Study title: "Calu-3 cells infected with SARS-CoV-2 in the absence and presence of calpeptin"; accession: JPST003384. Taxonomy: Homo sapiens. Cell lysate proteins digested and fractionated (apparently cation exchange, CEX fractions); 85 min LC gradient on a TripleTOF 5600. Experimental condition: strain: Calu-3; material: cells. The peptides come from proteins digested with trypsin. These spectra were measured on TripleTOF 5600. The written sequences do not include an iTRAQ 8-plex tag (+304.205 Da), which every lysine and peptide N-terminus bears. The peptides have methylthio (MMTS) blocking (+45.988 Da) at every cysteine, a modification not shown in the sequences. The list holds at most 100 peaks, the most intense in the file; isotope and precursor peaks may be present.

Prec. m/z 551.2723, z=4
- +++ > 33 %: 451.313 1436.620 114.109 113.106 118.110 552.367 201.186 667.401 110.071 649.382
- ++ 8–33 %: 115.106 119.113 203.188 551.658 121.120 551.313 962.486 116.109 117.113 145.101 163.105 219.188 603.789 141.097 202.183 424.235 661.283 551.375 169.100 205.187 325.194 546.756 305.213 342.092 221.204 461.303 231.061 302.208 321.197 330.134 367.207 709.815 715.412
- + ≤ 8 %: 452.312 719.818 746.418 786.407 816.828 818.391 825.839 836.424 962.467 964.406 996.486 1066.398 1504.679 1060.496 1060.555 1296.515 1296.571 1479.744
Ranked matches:
  RAAEDDEDDDVDTK (firm)
Chemical formula: C75[13C]14H144N24[15N]2O38; From protein: Prothymosin alpha (PTMA, P06454); Protein positions: 90-103; Protein's organism: Homo sapiens; Order not fixed by the main ion series: R1-D5, E7-D8
What each peak is:
451.313,y1+
667.401,y3+
424.235,b5++
962.486,b6+
603.789,b8++
661.283,b9++
1436.620,b10+
825.839,b12++
649.382,y3-H2O+
325.194,y3-H2O++
715.412,b4-NH3+
709.815,b10-H2O++
231.061,int DD
305.213,tag ion
113.106,reporter
114.109,reporter
115.106,reporter
116.109,reporter
117.113,reporter
118.110,reporter
119.113,reporter
121.120,reporter